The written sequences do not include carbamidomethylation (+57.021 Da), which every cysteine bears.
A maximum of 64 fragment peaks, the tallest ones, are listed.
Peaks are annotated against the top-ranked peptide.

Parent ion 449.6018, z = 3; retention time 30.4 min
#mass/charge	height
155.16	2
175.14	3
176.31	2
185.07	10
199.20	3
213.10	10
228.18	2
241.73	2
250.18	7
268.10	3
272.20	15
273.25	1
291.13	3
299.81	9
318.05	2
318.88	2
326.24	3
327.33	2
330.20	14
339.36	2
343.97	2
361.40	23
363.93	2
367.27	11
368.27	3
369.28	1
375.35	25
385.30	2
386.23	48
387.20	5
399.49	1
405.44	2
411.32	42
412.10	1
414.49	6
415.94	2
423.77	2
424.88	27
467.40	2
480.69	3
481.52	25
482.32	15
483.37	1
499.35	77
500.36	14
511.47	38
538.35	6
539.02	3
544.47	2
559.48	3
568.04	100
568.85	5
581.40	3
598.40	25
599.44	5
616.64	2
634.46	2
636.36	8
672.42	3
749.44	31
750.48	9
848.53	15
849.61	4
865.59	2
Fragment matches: y1 175.14, a2 185.07, b2 213.10, y4^2 250.18, y2 272.20, y5^2 299.81, b3 326.24, b7^2 375.35, y3 386.23, y3 13C 387.20, y11^3 411.32, b8^2 424.88, b9^2 481.52, y4 499.35, y4 13C 500.36, y9^2 511.47, b10^2 538.35, y10^2 568.04, y5-17 581.40, y5 598.40, y5 13C 599.44, y11^2 616.64, b6 636.36, b7 749.44, b7 13C 750.48, b8 848.53, b8 13C 849.61, y8 865.59
Sequence: DPIRPGIVLNPR, probability 99%
Formula: C60H103N19O16
Bond coverage: 10 of 11
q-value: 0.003
Cleavage: one end was not made by the enzyme

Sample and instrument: Cell envelopes isolated by mechanical breakage and differential centrifugation, Triton X-100 autolysis, ultracentrifugation, CsCl and sucrose gradients; nozzle-enriched fractions or SDS-PAGE bands trypsin-digested; label-free LC-MS/MS on Orbitrap Elite. Recorded for this sample: organism: Microcoleus autumnalis (Phormidium autumnale); material: cell envelope. Protease: trypsin. How were the spectra acquired? On LTQ Orbitrap Elite, using CID. Fragments were measured at unit resolution, so match them within 0.5 m/z.